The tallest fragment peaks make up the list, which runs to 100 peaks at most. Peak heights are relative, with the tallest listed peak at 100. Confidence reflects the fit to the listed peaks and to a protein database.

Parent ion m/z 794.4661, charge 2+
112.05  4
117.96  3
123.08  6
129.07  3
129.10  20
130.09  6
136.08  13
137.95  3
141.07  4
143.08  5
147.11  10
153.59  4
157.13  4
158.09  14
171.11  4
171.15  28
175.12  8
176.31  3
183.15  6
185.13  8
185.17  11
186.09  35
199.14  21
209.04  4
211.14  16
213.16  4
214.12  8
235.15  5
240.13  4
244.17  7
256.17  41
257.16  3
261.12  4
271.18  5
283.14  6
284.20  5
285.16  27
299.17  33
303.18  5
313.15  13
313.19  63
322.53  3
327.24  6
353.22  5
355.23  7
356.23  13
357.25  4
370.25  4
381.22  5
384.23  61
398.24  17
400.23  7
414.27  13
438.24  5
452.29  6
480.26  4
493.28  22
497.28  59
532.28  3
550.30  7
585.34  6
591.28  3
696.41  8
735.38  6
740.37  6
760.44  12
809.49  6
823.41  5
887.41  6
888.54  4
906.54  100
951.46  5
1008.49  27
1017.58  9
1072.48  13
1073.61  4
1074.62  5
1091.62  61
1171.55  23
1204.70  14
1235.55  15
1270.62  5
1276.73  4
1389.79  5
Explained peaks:
mz,ion
147.11,y1 +K
357.25,y3 +PI
414.27,y4 +G
696.41,y7 +D(-18.01)GK
809.49,y8 +I
906.54,y9 +P
1091.62,y11 +GQ
1204.70,y12 +I
1389.79,y14 +NA
199.14,b2 +VV
313.19,b3 +N
384.23,b4 +A
129.10,y1-H2O
130.09,y1-NH3
888.54,y9-H2O
1017.58,y10-NH3
1073.61,y11-H2O
171.15,a2
356.23,a4
283.14,internal GQP
285.16,internal VNA
299.17,internal NAI
398.24,internal VNAI
493.28,internal PID(-18.01)GK
550.30,internal PID(-18.01)GKG
Possible peptides:
1. VVNAIGQPID(-18.01)GKGPIK, probability 0.60
2. none of these, probability 0.40
Measured neutral mass: 1586.918 Da

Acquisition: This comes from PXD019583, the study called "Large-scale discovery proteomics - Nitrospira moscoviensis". Source species: Nitrospira moscoviensis. Recorded for this sample: strain: M-1; genome: NZ_CP011801.1; material: cells; medium: NOB mineral salts medium with nitrite; setting: membrane bioreactor, steady state; extract: membrane protein fraction (DDM solubilised). The enzyme used for digestion was trypsin. The peptides were measured on Q Exactive.